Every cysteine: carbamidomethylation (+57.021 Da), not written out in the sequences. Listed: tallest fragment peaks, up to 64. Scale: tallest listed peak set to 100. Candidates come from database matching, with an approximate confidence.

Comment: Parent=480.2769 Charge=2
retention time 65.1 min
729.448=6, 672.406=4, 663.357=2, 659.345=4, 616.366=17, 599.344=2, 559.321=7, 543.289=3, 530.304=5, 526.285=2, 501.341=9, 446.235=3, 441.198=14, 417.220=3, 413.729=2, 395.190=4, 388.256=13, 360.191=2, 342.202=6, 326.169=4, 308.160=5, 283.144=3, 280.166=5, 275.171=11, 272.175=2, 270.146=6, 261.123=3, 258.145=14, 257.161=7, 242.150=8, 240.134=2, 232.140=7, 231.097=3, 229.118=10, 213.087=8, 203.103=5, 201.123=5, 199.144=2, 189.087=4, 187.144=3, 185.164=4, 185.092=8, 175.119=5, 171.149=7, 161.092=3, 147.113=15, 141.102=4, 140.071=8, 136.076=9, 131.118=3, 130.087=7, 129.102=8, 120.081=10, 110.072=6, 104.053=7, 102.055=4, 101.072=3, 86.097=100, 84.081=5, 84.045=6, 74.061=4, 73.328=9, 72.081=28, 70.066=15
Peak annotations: L/I immonium = 86.097 | y5 = 616.366 | y1 = 147.113 | y2-17 = 258.145 | b4-18 = 441.198 | y3 = 388.256 | y2 = 275.171 | internal LD = 229.118 | y4 = 501.341 | y1-18 = 129.102 | b2-18 = 213.087 | internal IQ = 242.150 | y2-18 = 257.161 | y1-17 = 130.087 | y6 = 729.448 | E-18 immonium = 84.045 | internal LDI = 342.202 | internal LD-28 = 201.123 | K-17 immonium = 84.081 | a2 = 203.103 | a1 = 102.055 | b3-18 = 326.169 | T immonium = 74.061 | b2 = 231.097 | Q immonium = 101.072 | y5-17 = 599.344
Best candidate: ETLDIIQK
Probability: 90%
Other contenders: TSVLLVDGR [5%]
Different peptides fit this precursor.
Modified residues: none
Elemental formula: C42H74N10O15
Calculated monoisotopic mass: 958.5335 Da
Mass error: +6.0 ppm
Bond coverage: 6 of 7
Neutral mass: 958.539 Da
Order not shown by the fragments: E1-T2

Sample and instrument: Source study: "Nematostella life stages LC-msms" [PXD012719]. The sample was obtained from Nematostella vectensis. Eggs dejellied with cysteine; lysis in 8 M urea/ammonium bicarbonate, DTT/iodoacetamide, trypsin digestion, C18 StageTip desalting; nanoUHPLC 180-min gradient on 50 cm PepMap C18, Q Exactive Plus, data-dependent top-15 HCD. The proteins underwent trypsin digestion. For these spectra the fragmentation method was HCD.